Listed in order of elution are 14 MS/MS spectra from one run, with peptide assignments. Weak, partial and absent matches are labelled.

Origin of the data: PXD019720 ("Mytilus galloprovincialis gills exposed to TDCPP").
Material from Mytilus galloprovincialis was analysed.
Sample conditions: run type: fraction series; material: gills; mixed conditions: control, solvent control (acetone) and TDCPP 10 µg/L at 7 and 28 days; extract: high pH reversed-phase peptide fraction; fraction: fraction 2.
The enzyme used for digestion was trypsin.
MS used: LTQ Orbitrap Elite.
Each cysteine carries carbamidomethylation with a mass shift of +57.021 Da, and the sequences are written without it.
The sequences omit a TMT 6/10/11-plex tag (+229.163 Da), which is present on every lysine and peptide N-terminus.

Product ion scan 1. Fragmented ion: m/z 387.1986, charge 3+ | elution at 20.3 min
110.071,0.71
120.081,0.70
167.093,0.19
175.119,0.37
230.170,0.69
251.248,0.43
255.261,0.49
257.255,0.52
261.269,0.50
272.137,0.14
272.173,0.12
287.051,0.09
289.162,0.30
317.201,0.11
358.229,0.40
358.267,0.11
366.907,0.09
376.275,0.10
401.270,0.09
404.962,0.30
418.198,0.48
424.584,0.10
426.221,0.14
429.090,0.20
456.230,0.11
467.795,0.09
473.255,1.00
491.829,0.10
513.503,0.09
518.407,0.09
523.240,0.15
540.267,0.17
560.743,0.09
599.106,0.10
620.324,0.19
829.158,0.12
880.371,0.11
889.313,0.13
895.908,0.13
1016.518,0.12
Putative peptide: QDFNHNR
P(correct): 95%
Error: +0.6 ppm; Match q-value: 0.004; Precursor neutral mass: 1158.574 Da
Peak annotations: 110.071 = immonium H, 120.081 = immonium F, 175.119 = y1, 230.170 = intact tag, 272.137 = y2-NH3, 289.162 = y2, 358.229 = b1, 426.221 = y3, 456.230 = b2-NH3, 473.255 = b2, 523.240 = y4-NH3, 540.267 = y4, 620.324 = b3

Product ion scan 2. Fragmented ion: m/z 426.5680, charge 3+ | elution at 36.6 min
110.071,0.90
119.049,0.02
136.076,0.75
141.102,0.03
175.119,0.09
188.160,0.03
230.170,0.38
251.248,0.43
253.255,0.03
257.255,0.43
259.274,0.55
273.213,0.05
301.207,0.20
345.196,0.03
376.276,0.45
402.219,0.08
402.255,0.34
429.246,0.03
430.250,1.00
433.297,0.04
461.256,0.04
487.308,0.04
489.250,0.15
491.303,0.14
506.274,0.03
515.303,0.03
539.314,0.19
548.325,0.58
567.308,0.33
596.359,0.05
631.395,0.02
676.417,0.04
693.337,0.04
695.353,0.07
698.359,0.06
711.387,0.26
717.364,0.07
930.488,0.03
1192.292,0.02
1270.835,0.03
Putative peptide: AEHYGDK
P(correct): 95%
Error: +0.3 ppm; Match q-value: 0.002; Precursor neutral mass: 1276.682 Da
Peak annotations: 110.071 = immonium H, 136.076 = immonium Y, 230.170 = intact tag, 273.213 = a1, 301.207 = b1, 376.276 = y1, 402.255 = a2, 430.250 = b2, 489.250 = y6++, 491.303 = y2, 539.314 = a3, 548.325 = y3, 567.308 = b3, 711.387 = y4

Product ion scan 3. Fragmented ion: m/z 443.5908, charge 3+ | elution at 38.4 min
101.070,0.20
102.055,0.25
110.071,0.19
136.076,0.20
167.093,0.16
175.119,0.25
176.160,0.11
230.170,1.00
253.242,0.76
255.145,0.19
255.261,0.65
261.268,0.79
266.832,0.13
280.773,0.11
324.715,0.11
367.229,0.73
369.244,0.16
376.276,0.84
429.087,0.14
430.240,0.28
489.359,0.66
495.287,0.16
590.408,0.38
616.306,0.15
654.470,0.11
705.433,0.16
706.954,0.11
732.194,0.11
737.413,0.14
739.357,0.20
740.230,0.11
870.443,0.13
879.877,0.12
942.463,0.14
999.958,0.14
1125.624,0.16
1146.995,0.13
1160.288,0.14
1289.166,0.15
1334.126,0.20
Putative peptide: HQEDTLK
P(correct): 95%
Error: +0.3 ppm; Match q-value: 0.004; Precursor neutral mass: 1327.751 Da
Peak annotations: 101.070 = immonium Q, 102.055 = immonium E, 110.071 = immonium H, 230.170 = intact tag, 367.229 = b1, 376.276 = y1, 489.359 = y2, 495.287 = b2, 590.408 = y3, 705.433 = y4, 739.357 = b4

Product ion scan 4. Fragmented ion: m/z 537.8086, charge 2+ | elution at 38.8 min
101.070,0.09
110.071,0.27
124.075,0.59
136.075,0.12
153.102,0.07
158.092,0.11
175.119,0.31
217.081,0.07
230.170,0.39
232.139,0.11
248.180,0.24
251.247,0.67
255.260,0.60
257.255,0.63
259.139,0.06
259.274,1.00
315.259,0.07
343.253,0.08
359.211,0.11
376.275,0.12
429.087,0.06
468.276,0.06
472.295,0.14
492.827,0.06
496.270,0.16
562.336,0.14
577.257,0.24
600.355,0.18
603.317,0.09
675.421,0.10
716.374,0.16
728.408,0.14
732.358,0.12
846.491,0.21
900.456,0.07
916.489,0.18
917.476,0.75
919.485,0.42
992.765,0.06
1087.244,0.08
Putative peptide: LEQQATR
P(correct): 75%
Precursor neutral mass: 1073.603 Da
Peak annotations: 101.070 = immonium Q, 158.092 = y1-NH3, 175.119 = y1, 230.170 = intact tag, 259.139 = y2-NH3, 315.259 = a1, 343.253 = b1, 472.295 = b2, 600.355 = b3, 603.317 = y5, 728.408 = b4, 732.358 = y6

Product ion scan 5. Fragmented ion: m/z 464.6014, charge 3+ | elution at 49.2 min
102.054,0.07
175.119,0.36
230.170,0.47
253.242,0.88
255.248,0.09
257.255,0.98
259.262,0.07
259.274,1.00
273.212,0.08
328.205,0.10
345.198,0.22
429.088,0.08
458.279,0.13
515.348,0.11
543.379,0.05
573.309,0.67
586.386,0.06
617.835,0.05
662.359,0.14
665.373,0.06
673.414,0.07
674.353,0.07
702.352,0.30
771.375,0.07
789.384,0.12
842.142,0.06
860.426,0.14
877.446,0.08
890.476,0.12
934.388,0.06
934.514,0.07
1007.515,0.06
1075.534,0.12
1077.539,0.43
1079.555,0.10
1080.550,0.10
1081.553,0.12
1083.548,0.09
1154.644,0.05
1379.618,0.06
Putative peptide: DLDESAKR
P(correct): 98%
Error: +0.1 ppm; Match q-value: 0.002; Precursor neutral mass: 1390.782 Da
Peak annotations: 102.054 = immonium E, 175.119 = y1, 230.170 = intact tag, 345.198 = b1, 458.279 = b2, 515.348 = y2-NH3, 573.309 = b3, 586.386 = y3-NH3, 673.414 = y4-NH3, 674.353 = a4, 702.352 = b4, 771.375 = b5-H2O, 789.384 = b5, 860.426 = b6, 934.514 = y6

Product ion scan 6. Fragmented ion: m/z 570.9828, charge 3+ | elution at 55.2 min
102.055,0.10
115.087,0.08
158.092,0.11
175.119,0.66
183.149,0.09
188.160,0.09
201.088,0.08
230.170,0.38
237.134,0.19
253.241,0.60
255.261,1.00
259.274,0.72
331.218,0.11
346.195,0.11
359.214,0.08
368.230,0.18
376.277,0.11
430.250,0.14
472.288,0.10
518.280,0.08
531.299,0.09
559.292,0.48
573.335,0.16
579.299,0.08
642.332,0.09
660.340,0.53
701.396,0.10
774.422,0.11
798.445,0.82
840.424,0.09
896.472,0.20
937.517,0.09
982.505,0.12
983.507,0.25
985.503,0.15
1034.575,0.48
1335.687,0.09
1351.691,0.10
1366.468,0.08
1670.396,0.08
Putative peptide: EAETPRPQTSPLR
P(correct): 99%
Error: +0.1 ppm; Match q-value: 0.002; Precursor neutral mass: 1709.927 Da
Peak annotations: 102.055 = immonium E, 158.092 = y1-NH3, 175.119 = y1, 201.088 = int. AE, 230.170 = intact tag, 331.218 = a1, 359.214 = b1, 368.230 = y3-NH3, 430.250 = b2, 472.288 = y4, 531.299 = a3, 559.292 = b3, 573.335 = y5, 642.332 = b4-H2O, 660.340 = b4, 701.396 = y6, 798.445 = y7, 896.472 = b6-NH3, 937.517 = y8-NH3, 1034.575 = y9-NH3

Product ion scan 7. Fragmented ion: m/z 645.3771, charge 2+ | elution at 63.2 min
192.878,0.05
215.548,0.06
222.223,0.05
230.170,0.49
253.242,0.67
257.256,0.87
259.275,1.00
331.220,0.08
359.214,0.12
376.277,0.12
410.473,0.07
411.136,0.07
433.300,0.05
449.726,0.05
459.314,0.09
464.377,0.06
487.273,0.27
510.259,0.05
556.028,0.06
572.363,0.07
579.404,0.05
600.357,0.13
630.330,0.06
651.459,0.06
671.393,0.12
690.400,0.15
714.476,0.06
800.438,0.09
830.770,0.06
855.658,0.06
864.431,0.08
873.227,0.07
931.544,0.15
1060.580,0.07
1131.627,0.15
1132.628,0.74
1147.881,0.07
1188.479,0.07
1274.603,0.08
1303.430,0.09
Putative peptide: EQLAENK
P(correct): 85%
Error: +0.3 ppm; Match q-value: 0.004; Precursor neutral mass: 1288.740 Da
Peak annotations: 230.170 = intact tag, 331.220 = a1, 359.214 = b1, 376.277 = y1, 487.273 = b2, 572.363 = a3, 600.357 = b3, 671.393 = b4, 690.400 = y4, 800.438 = b5, 931.544 = y6

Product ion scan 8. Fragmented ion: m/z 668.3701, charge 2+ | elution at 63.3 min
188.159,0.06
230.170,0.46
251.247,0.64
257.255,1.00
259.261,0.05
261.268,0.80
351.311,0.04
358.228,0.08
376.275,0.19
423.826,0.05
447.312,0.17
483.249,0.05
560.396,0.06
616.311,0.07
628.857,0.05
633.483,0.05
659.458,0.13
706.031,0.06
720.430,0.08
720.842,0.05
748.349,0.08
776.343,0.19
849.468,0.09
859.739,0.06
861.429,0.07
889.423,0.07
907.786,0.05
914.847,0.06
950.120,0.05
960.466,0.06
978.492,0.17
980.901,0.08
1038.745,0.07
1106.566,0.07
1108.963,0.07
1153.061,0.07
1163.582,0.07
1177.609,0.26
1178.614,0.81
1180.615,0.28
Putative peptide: EQECLAK
P(correct): 80%
Precursor neutral mass: 1334.726 Da
Peak annotations: 230.170 = intact tag, 376.275 = y1, 447.312 = y2, 560.396 = y3, 616.311 = b3, 720.430 = y4, 748.349 = a4, 776.343 = b4, 849.468 = y5, 861.429 = a5, 889.423 = b5, 960.466 = b6

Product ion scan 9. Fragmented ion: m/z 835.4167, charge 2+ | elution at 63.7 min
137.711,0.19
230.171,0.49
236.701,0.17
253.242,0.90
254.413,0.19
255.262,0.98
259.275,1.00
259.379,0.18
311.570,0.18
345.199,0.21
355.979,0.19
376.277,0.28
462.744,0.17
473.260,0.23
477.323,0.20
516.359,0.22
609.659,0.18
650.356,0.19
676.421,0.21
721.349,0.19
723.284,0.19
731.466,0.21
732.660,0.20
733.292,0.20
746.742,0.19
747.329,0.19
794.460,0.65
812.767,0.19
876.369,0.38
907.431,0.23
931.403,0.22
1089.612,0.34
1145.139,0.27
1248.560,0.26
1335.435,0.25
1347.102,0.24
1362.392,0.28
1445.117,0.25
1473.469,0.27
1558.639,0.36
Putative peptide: DQNCEPGYTK
P(correct): 90%
Error: +0.3 ppm; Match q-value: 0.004; Precursor neutral mass: 1668.819 Da
Peak annotations: 230.171 = intact tag, 345.199 = b1, 376.277 = y1, 473.260 = b2, 477.323 = y2, 747.329 = b4, 794.460 = y5, 876.369 = b5

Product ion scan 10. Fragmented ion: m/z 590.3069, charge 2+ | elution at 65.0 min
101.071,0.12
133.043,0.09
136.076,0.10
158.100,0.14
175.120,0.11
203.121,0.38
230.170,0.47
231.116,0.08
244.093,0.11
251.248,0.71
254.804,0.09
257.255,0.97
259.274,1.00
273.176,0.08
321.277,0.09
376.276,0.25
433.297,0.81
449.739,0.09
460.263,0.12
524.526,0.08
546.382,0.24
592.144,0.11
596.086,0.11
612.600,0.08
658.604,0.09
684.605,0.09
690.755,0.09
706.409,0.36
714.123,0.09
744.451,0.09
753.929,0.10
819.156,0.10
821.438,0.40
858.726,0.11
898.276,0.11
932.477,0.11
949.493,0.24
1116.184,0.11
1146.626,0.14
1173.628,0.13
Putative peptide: unidentified
Precursor neutral mass: 1178.599 Da

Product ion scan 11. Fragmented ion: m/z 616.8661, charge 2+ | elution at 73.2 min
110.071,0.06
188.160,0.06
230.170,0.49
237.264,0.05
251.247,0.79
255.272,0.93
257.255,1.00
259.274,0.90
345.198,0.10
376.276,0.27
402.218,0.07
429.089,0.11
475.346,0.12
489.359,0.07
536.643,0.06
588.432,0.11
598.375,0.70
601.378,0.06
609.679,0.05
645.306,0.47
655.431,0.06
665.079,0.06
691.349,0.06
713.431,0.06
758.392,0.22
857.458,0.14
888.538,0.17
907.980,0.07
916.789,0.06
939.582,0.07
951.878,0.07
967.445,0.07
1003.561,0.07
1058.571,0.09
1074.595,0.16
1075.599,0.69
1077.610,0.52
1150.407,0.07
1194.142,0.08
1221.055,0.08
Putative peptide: DGQDIVK
P(correct): 70%
Precursor neutral mass: 1231.718 Da
Peak annotations: 230.170 = intact tag, 345.198 = b1, 376.276 = y1, 402.218 = b2, 475.346 = y2, 588.432 = y3, 645.306 = b4, 758.392 = b5, 857.458 = b6, 888.538 = y6

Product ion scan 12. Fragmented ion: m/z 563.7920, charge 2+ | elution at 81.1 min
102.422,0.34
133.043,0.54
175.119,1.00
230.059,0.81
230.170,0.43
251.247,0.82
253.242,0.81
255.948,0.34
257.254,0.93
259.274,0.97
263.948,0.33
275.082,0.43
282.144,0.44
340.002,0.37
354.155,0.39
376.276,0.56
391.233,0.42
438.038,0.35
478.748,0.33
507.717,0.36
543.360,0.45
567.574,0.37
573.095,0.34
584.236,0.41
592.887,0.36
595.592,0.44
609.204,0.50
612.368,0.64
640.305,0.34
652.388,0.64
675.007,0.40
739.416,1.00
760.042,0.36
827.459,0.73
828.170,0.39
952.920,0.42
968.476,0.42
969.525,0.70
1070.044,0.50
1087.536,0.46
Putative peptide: no confident match
Precursor neutral mass: 1125.569 Da

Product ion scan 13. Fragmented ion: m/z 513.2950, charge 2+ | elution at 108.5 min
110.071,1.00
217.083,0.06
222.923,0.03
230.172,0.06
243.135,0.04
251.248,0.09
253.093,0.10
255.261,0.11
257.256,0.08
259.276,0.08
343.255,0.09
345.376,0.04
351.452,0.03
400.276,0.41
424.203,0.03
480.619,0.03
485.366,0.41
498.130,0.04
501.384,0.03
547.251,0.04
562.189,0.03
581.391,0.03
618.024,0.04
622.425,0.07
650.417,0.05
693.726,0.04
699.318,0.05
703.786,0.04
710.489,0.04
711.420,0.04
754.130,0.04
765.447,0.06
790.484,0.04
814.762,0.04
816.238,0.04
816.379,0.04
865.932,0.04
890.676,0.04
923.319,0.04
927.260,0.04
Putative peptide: not identified
Precursor neutral mass: 1024.575 Da

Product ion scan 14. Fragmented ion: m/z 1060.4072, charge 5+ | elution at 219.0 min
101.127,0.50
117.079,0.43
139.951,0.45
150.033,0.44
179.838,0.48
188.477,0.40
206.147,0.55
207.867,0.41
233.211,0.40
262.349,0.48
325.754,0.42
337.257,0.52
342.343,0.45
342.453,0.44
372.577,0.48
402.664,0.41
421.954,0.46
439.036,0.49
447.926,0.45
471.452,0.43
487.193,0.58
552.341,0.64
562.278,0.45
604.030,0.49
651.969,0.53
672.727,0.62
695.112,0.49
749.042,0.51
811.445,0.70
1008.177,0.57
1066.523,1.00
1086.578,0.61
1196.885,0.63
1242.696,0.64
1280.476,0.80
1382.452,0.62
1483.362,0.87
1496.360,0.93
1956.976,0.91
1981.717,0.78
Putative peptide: unknown
Precursor neutral mass: 5297.000 Da